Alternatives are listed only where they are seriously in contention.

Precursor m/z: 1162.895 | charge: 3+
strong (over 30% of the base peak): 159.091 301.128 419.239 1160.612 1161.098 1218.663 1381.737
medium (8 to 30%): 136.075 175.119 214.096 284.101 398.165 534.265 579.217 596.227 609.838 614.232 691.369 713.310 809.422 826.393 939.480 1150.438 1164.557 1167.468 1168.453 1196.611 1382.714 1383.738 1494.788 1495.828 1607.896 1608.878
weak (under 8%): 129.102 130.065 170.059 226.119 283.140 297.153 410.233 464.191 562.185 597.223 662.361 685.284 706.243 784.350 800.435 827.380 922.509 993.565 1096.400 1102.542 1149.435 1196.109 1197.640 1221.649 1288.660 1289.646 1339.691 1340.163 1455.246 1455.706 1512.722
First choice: WNYDGSSTGQAPGQDSEVILYPQAIFKDPFR
Confidence: 99%
Mods: none
Elemental formula: C158H228N40O50
Explained intensity: 69%
Observed mass: 3485.663 Da
Ions assigned: y3 (419.24), y10 (1218.66), imm(W) (159.09), b2 (301.13), y20^2 (1160.61), y11 (1381.74), b2-NH3 (284.10), y10^2 (609.84), y25^2 (1382.71), y12 (1494.79), internal PGQD (398.17), y6 (809.42), b11 (1167.47), y21^2 M+1 (1196.61), imm(Y) (136.08), y13 (1607.90), y1 (175.12), b11-NH3 (1150.44), y4 (534.27), y11^2 (691.37), b4 (579.22), b3 (464.19), y7 (922.51), y21^2 (1196.11), y23^2 (1288.66), y8 (993.57), b4-NH3 (562.19), internal QAP (297.15), internal PGQ (283.14), internal PQ (226.12), b6-NH3 (706.24), y5 (662.36)

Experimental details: The sample was sourced from Arabidopsis thaliana. Digestion enzyme: trypsin. For these measurements the instrument was Q Exactive Plus.